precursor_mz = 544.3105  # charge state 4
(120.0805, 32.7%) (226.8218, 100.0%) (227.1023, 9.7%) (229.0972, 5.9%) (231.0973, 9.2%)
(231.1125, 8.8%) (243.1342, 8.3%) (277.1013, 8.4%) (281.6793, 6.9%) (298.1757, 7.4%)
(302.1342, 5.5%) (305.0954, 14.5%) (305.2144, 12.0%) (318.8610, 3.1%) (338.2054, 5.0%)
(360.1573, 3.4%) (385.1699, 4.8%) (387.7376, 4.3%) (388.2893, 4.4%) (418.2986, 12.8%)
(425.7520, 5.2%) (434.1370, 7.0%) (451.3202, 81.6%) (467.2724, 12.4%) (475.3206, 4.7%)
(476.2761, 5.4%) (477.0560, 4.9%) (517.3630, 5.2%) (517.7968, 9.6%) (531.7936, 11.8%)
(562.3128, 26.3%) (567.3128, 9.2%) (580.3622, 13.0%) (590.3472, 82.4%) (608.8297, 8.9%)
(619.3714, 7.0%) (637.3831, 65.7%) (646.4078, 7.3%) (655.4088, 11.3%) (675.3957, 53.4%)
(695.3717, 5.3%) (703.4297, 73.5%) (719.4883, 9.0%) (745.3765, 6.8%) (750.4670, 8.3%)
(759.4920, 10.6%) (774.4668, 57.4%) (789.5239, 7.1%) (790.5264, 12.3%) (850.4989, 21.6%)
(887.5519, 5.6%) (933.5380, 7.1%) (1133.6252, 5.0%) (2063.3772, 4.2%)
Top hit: [TMTpro]-LGDLFTEATATIGEK[TMTpro] [99%]
Modifications: a TMTpro tag on the N-terminus and a TMTpro tag on K15 | Precursor mass error: +0.1 ppm | Matched intensity: 48% | Bond coverage: 9 of 14 | Protein's organism: Bdellovibrio bacteriovorus | Observed mass: 2173.213 Da | Residues whose order the peaks leave open: T6-T11
Fragment ions: Imm-F = 120.0805 | internal TE = 231.0973 | y2-H2O++ = 281.6793 | internal TEA = 302.1342 | whole tag = 305.2144 | b1 = 418.2986 | y1 = 451.3202 | b2 = 475.3206 | y2 = 580.3622 | b3 = 590.3472 | y3-H2O = 619.3714 | y3 = 637.3831 | b4 = 703.4297 | y4 = 750.4670 | b5 = 850.4989 | b6-H2O = 933.5380 | b8-H2O = 1133.6252

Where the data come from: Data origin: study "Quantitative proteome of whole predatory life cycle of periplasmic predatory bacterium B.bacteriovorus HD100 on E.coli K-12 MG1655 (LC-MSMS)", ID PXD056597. The sample was taken from Bdellovibrio bacteriovorus HD100. Sample conditions: strain: HD100 and K-12 MG1655; material: cell pellet; genotype: wild type; medium: Ca/HEPES buffer. The proteins were cleaved with trypsin. Spectrometer: Orbitrap Fusion Lumos.